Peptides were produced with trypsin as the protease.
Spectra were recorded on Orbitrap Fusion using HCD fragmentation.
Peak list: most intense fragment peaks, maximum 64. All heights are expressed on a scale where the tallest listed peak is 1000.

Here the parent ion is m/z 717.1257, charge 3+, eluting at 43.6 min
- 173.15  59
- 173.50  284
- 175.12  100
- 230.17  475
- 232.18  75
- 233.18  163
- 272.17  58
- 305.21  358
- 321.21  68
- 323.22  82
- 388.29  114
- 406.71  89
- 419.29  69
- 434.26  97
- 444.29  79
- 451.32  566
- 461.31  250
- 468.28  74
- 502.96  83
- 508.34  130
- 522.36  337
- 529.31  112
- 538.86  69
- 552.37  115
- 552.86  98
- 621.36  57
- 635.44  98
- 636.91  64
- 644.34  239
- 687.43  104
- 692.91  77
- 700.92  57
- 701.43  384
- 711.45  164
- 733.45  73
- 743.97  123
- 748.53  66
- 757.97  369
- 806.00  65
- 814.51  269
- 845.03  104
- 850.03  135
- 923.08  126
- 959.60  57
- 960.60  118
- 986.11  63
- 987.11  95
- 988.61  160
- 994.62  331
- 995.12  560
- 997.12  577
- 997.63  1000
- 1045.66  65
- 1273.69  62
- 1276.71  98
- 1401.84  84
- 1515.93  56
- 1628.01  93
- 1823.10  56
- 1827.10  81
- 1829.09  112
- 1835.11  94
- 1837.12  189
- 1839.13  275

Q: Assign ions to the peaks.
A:
| m/z | ion |
|---|---|
| 451.32 | y1 +K[+304.2071] |
| 522.36 | y2 +A |
| 635.44 | y3 +I |
| 748.53 | y4 +L |
| 1045.66 | y7 +PAE |
| 845.03 | y10++ +PNK[+304.2071] |
| 461.31 | b1 +[+304.2071]-R |
| 552.86 | b4++ +PNK[+304.2071] |
| 636.91 | b6++ +PA |
| 1401.84 | b7 +E |
| 701.43 | b7++ |
| 757.97 | b8++ +L |
| 1628.01 | b9 +I |
| 814.51 | b9++ |
| 850.03 | b10++ +A |
| 692.91 | b7-NH3++ |
| 806.00 | b9-NH3++ |
| 711.45 | parent-NH3+++ |
| 305.21 | whole tag |

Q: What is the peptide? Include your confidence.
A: [+304.2071]-RPNK[+304.2071]PAELIAK[+304.2071], 99%

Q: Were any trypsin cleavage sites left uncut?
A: No missed sites.

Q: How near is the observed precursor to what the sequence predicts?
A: The theoretical m/z is 717.1261, which gives an error of -0.5 ppm.

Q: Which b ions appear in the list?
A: b1, b4, b6, b7, b8, b9 and b10.

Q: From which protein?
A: Cullin-4B (Cul4b, A6JMK5), residues 613 to 623; the same sequence is also encoded elsewhere (other genes: 1).